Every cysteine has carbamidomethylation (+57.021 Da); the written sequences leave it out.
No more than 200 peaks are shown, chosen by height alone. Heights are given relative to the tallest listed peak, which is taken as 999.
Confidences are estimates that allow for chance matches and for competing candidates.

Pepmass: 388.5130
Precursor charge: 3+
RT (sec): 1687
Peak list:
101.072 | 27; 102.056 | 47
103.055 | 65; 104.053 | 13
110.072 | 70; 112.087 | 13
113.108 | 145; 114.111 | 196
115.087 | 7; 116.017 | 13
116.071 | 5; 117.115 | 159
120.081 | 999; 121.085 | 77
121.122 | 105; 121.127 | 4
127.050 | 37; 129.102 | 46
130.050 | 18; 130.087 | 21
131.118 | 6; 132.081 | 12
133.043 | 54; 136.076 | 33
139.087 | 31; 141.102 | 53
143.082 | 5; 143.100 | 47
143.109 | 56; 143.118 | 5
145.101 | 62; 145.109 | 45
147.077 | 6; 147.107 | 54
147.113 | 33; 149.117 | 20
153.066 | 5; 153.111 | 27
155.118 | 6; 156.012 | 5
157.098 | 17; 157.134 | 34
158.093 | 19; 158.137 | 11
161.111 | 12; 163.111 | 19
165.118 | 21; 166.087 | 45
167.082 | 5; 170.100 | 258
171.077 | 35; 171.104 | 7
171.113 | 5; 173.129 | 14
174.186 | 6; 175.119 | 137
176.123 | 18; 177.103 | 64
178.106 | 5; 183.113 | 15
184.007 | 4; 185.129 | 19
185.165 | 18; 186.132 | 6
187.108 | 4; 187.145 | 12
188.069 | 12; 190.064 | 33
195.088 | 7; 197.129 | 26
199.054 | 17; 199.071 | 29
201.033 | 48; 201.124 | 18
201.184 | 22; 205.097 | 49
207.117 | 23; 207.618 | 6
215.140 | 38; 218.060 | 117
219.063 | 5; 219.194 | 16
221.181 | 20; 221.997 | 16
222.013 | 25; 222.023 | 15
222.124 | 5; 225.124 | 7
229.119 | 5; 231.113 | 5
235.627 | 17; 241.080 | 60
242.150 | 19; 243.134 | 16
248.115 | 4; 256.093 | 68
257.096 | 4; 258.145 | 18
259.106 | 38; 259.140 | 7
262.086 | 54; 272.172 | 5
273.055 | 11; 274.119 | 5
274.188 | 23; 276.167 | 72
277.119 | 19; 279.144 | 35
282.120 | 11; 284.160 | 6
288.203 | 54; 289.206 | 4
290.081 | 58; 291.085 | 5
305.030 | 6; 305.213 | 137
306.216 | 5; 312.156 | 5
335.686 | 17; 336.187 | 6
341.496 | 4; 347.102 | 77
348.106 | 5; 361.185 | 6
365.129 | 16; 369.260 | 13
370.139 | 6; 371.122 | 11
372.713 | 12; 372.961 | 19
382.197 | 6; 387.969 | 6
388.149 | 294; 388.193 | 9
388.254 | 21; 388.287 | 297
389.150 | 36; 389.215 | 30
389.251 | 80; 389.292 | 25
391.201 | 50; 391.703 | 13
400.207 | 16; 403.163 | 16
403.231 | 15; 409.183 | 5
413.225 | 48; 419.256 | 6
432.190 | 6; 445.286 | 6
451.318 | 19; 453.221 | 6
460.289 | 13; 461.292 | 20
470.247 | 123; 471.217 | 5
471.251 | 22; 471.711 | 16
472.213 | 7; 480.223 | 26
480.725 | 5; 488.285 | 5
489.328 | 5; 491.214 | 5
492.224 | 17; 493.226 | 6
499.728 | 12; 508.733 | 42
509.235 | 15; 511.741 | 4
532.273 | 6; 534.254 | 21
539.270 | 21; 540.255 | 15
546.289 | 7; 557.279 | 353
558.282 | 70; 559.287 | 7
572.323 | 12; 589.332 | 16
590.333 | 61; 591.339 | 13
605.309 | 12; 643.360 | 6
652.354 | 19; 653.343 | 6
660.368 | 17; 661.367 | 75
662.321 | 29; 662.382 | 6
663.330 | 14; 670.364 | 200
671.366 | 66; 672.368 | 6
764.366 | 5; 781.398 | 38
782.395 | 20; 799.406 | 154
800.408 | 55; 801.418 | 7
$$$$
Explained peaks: 175.119: y1 | 276.167: y2 | 413.225: y3 | 207.117: y3(2+) | 470.247: y4 | 235.627: y4(2+) | 557.279: y5 | 279.144: y5(2+) | 670.364: y6 | 335.686: y6(2+) | 799.406: y7 | 400.207: y7(2+) | 480.223: y8(2+) | 508.733: y9(2+) | 205.097: b2 | 365.129: b3 | 158.093: y1-17 | 259.140: y2-17 | 453.221: y4-17 | 539.270: y5-18 | 540.255: y5-17 | 652.354: y6-18 | 653.343: y6-17 | 781.398: y7-18 | 391.201: y7-18(2+) | 471.217: y8-18(2+) | 471.711: y8-17(2+) | 499.728: y9-18(2+) | 177.103: a2 | 173.129: internal-LS-28 | 183.113: internal-LS-18 | 190.064: internal-GC-28 | 195.088: internal-GH | 201.124: internal-LS | 215.140: internal-EL-28 | 218.060: internal-GC | 225.124: internal-EL-18 | 243.134: internal-EL | 258.145: internal-LSG | 262.086: internal-CE-28 | 282.120: internal-SGH | 290.081: internal-CE | 347.102: internal-GCE | 403.163: internal-CEL | 102.056: imm. E | 110.072: imm. H | 112.087: imm. R-17 | 120.081: imm. F | 133.043: imm. C(cam) | 121.085: imm. F isotope | 176.123: y1 isotope | 178.106: a2 isotope | 207.618: y3(2+) isotope | 219.063: internal-GC isotope | 291.085: internal-CE isotope | 336.187: y6(2+) isotope | 348.106: internal-GCE isotope | 391.703: y7-18(2+) isotope | 471.251: y4 isotope | 472.213: y8-17(2+) isotope | 480.725: y8(2+) isotope | 509.235: y9(2+) isotope | 558.282: y5 isotope | 559.287: y5 2nd isotope | 671.366: y6 isotope | 672.368: y6 2nd isotope | 782.395: y7-18 isotope | 800.408: y7 isotope | 801.418: y7 2nd isotope
Possible identities: {"FGCELSGHTR": "99%"}
Elemental formula: C48H74N16O16S
Backbone bonds with an ion: 9 of 9
Observed mass: 1162.517 Da
Order not shown by the fragments: none

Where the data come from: The sample was prepared from Homo sapiens. Experimental condition: material: kidney tissue; method: LC-MS/MS, Q Exactive HF. The fragments were produced by HCD.